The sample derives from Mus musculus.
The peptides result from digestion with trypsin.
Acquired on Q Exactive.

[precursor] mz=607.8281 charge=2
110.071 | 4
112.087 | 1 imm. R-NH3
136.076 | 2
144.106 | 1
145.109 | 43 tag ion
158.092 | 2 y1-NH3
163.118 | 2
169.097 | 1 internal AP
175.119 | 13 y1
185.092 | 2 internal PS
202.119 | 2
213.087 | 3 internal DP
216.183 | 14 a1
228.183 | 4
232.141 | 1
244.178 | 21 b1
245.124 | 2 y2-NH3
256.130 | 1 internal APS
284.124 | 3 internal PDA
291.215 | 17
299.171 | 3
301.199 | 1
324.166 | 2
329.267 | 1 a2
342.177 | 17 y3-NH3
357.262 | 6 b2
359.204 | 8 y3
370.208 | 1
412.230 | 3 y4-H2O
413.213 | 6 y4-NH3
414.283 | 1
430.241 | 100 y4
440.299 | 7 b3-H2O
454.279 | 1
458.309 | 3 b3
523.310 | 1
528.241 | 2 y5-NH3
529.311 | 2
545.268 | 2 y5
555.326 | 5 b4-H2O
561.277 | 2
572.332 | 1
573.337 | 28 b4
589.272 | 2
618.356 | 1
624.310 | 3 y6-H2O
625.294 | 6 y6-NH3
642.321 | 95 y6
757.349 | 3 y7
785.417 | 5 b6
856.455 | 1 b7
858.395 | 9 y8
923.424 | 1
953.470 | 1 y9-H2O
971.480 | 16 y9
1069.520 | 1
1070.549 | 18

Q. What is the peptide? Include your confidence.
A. {"[iTRAQ4plex]-VLTDPDAPSR": 0.99}

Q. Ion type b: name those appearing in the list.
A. b1, b2, b3, b4, b6 and b7.

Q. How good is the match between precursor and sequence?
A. Error in ppm: -0.7 (calculated m/z 607.8285).